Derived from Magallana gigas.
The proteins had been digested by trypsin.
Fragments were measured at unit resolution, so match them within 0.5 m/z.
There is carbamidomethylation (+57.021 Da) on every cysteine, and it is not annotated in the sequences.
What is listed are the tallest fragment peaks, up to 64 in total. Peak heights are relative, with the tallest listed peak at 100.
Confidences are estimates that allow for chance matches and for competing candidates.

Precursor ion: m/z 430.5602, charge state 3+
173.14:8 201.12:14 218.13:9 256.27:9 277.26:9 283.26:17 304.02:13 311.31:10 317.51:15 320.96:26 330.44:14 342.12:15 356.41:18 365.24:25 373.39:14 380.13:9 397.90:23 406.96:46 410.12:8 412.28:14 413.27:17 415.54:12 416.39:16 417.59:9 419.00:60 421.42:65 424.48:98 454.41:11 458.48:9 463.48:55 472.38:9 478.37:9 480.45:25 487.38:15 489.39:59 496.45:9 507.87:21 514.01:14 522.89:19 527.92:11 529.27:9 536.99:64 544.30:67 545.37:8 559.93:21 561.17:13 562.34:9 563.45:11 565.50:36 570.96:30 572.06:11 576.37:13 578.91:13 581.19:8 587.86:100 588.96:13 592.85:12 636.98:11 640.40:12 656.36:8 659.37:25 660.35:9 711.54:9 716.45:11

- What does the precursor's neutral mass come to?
  Subtract 1.00728 from the m/z and multiply the result by 3: 1288.659 Da.

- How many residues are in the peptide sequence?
  Number of residues: 12.

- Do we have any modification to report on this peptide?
  Nope.

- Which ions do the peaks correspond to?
  536.99 y10²⁺
463.48 y9²⁺
406.96 y8²⁺
565.50 y11²⁺
320.96 y6²⁺
365.24 b3
522.89 b10²⁺
356.41 y7²⁺
416.39 y4
487.38 b9²⁺
640.40 y6
711.54 y7
218.13 b2

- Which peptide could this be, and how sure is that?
    CGFLTASHVAVK [confident]

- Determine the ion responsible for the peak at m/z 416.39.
  m/z 416.39: y4, the last 4 residues (VAVK), charge 1+.

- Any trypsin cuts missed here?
  Count: 0.